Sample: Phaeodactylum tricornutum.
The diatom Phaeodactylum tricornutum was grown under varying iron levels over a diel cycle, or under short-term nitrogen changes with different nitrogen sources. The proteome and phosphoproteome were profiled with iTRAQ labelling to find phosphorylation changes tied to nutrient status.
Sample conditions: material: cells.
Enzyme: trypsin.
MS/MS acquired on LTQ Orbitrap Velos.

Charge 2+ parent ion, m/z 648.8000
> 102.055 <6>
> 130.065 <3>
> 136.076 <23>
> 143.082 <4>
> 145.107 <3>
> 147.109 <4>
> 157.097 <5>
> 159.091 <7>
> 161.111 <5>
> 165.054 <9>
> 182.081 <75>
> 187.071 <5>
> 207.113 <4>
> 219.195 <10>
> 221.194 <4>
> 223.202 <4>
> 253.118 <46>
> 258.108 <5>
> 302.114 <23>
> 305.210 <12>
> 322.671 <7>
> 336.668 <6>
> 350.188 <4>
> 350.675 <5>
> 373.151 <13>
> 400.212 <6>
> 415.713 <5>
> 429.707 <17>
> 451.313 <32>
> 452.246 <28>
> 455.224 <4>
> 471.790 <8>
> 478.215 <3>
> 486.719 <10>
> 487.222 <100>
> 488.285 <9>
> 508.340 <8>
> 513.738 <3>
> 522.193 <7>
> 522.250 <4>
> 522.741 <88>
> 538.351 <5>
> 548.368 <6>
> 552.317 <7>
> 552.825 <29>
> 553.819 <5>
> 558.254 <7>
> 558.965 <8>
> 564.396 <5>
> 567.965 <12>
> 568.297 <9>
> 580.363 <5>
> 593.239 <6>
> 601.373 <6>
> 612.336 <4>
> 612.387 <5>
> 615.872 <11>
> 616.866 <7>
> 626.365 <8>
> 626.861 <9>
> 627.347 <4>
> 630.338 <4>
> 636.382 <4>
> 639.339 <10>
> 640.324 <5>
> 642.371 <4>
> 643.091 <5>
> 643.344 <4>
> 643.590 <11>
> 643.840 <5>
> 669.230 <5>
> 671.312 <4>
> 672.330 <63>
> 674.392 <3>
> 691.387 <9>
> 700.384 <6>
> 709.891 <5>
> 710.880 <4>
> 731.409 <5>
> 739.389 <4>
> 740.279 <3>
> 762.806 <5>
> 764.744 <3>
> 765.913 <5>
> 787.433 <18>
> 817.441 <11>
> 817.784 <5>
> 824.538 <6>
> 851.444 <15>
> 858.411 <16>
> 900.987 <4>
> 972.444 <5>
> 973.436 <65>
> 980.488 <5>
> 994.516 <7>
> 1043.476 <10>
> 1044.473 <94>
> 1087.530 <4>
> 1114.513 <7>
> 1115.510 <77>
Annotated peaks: 182.081: y1 +Y | 253.118: y2 +A | 452.246: b1 +[+304.2054]-M[+15.9949] | 672.330: b3 +GY | 858.411: b4 +W | 973.436: b5 +D | 1044.473: b6 +A | 1115.510: b7 +A | 258.108: internal DAA | 373.151: internal WDA | 522.193: internal GYWD | 136.076: imm Y | 159.091: imm W | 305.210: tag ion
Likeliest peptide: [+304.2054]-M[+15.9949]GYWDAAY (99%)
Modified residues: an iTRAQ 8-plex tag on the N-terminus and oxidation on M1; Theoretical neutral mass: 1295.5799 Da; Precursor error: +4.3 ppm; Share of listed intensity explained: 41%; Cleavages seen: 6 of 7; Protein: Ribulose bisphosphate carboxylase large chain (rbcL, Q9TK52); Organism: Phaeodactylum tricornutum